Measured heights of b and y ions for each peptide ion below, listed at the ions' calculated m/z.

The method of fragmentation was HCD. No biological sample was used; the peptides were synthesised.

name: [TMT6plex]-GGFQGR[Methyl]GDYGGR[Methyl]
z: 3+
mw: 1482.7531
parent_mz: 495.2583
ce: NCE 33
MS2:
189.13	19 y1
246.16	3 y2
287.19	3 b1
303.18	13 y3
344.21	7 b2
404.71	3 y7++
423.74	12 b6++
433.22	5 y8++
452.25	2 b7++
466.24	81 y4
491.28	26 b3
509.77	100 b8++
570.78	3 y10++
581.27	9 y5
591.30	6 b9++
599.29	5 y11++
619.34	13 b4
619.81	19 b10++
638.29	53 y6
648.32	43 b11++
676.36	16 b5

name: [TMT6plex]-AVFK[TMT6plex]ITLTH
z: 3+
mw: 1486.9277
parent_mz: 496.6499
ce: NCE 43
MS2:
156.08	100 y1
257.12	15 y2
301.21	18 b1
370.21	1 y3
400.28	24 b2
452.80	86 b4++
509.35	42 b5++
547.34	15 b3
559.87	59 b6++
616.41	8 b7++
666.94	2 b8++
904.60	2 b4

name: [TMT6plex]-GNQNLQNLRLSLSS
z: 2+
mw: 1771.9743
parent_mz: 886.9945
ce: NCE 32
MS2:
634.36	67 b9++
643.34	33 b4
734.42	67 b11++
756.42	33 b5
790.96	67 b12++
834.47	100 b13++
884.48	33 b6

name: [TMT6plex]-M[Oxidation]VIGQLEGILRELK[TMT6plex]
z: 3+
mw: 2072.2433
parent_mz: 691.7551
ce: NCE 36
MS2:
376.28	26 y1
377.21	19 b1
387.76	2 y4++
444.30	2 y5++
476.27	9 b2
489.36	23 y2
500.84	2 y6++
529.35	100 y7++
589.36	9 b3
593.87	4 y8++
618.40	26 y3
646.38	4 b4
650.41	6 y9++
714.44	6 y10++
728.43	2 b11++
742.95	32 y11++
774.44	11 b5
792.95	2 b12++
799.50	32 y12++
849.03	38 y13++
887.52	4 b6
1016.56	8 b7
1057.69	4 y7
1073.59	8 b8
1186.74	4 y8
1299.82	2 y9
1484.90	4 y11
1697.05	4 y13

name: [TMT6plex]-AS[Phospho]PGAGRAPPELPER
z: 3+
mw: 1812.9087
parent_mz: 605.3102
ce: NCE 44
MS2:
175.12	100 y1
301.21	28 b1
370.70	9 y6++
401.21	21 y3
419.23	16 y7++
453.72	6 b7++
468.21	8 b2
489.24	2 b8++
514.30	48 y4
532.80	3 y9++
561.31	3 y10++
596.83	16 y11++
622.28	6 b4
625.34	5 y12++
643.34	6 y5
650.82	3 b11++
673.86	23 y13++
740.39	35 y6
837.45	45 y7
908.48	21 y8

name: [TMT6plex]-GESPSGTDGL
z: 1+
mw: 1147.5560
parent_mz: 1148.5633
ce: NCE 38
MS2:
287.19	26 b1
304.15	2 y3
416.23	100 b2
462.22	2 y5
503.27	73 b3
600.32	5 b4
646.30	13 y7
687.35	22 b5
733.34	2 y8
744.37	18 b6
845.42	8 b7
960.45	41 b8
1017.47	7 b9

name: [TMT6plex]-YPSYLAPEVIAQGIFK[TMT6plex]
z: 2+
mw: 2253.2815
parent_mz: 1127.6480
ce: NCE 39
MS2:
376.28	42 y1
393.23	100 b1
490.29	5 b2
523.34	40 y2
577.32	14 b3
636.43	8 y3
693.45	29 y4
740.38	30 b4
821.51	13 y5
853.47	31 b5
892.55	22 y6
924.50	32 b6
1005.63	9 y7
1104.70	4 y8
1150.60	6 b8
1233.74	1 y9
1249.67	4 b9
1330.79	18 y10
1362.75	2 b10
1401.83	5 y11
1433.79	1 b11
1514.91	1 y12